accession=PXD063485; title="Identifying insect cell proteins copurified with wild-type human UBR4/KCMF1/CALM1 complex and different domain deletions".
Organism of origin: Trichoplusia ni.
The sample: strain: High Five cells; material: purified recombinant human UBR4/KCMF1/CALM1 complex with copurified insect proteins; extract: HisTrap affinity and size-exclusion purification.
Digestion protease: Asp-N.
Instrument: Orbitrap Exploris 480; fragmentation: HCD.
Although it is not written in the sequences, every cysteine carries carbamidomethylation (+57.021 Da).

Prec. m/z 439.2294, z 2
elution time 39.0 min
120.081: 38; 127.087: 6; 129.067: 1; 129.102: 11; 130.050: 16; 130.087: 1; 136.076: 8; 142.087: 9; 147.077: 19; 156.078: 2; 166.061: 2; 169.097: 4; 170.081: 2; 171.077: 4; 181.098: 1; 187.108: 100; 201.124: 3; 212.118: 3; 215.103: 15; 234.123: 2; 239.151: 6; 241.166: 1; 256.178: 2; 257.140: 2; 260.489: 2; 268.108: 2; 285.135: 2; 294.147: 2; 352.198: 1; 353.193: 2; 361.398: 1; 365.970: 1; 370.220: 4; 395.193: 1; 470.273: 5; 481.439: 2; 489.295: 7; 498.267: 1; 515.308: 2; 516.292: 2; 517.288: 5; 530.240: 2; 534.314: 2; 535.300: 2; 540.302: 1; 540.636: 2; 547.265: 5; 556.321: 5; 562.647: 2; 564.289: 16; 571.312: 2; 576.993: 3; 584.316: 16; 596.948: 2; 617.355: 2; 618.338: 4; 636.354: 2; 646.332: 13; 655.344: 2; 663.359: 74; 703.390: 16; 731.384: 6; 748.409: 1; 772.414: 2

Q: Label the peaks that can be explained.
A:
147.077: y(1)
294.147: y(2)
564.289: y(4)
663.359: y(5)
215.103: b(2)
470.273: b(4)
584.316: b(5)
731.384: b(6)
129.067: y(1)-H2O
130.050: y(1)-NH3
547.265: y(4)-NH3
646.332: y(5)-NH3
187.108: a(2)
556.321: a(5)
703.390: a(6)
256.178: int(VR)
370.220: int(VRN)
517.288: int(VRNF)
120.081: immonium F

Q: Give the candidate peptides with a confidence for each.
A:
1. DVVRNFQ, firm